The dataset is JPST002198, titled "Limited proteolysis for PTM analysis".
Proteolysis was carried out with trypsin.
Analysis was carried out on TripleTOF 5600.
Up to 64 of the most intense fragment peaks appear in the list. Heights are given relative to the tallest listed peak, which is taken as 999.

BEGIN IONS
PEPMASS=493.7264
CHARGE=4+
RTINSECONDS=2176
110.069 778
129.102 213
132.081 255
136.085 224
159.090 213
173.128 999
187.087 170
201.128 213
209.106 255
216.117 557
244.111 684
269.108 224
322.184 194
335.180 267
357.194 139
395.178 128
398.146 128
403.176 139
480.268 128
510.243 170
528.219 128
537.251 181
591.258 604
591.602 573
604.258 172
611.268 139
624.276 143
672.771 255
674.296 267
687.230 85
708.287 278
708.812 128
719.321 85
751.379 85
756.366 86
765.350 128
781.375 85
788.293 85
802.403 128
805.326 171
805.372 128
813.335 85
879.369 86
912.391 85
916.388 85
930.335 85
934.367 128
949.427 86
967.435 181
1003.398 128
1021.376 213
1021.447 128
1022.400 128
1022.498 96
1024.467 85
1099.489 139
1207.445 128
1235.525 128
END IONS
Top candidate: TVGWIAHWSEMHSDGMK - high, 99%
Modified residues: none | Monoisotopic mass: 1970.8767 Da | Mass error: -0.1 ppm | Residues whose order the peaks leave open: G3-I5, W8-S9, H12-D14, G15-K17
Peaks accounted for: 110.069 = imm H; 129.102 = y1-H2O; 159.090 = imm W; 173.128 = a2; 322.184 = internal IAH; 335.180 = y3; 395.178 = internal AHW; 398.146 = internal EMH; 403.176 = y7(2+); 591.258 = y15(3+); 604.258 = y10(2+); 624.276 = y16(3+); 672.771 = y11(2+); 674.296 = y6; 708.287 = y12(2+); 788.293 = y7-NH3; 805.326 = y7; 934.367 = y8; 1003.398 = y9-H2O